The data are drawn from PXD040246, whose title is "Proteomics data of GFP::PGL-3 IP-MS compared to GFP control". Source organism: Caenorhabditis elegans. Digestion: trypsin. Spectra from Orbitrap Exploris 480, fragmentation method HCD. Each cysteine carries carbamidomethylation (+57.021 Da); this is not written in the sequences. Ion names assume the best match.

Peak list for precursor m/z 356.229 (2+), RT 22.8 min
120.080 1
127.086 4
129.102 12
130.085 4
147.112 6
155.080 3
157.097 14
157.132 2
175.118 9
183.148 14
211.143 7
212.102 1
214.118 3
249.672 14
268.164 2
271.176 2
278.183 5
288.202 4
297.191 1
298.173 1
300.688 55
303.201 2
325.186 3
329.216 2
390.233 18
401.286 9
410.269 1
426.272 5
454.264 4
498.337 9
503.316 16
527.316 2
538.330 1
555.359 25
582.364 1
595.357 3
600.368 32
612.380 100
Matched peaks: internal GP-CO at 127.086, a2+ at 129.102, internal GP at 155.080, b2+ at 157.097, y1+ at 175.118, internal PL-CO at 183.148, internal PL at 211.143, internal GGP at 212.102, b3+ at 214.118, y4++ at 249.672, internal GPL at 268.164, y2-NH3+ at 271.176, y5++ at 278.183, y2+ at 288.202, internal GGPL at 325.186, y3+ at 401.286, y4+ at 498.337, y5-NH3+ at 538.330, y5+ at 555.359, y6-NH3+ at 595.357, y6+ at 612.380
Match: VGGPLIR
ID confidence: 0.99
Mods: none
Explained intensity: 61%
Bond coverage: 6 of 6
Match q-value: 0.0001
Protein match: Myeloid leukemia factor (CELE_Y17G7B.17, Q9XXH7)
Protein positions: 265-271
Observed mass: 710.443 Da
Order taken from the database: none